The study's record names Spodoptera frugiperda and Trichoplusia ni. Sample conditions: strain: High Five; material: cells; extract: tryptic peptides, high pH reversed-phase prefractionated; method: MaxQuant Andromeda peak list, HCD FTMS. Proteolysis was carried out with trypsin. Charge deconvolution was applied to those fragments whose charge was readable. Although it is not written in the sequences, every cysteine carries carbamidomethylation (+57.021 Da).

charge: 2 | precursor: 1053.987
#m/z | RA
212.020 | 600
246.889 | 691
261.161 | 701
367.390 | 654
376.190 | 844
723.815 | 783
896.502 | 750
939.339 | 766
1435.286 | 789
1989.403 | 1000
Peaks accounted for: 261.161 b2 +IF, 376.190 b3 +D
Call: IFDYGM[+15.9949]DANLLDGYEINK, probability 60%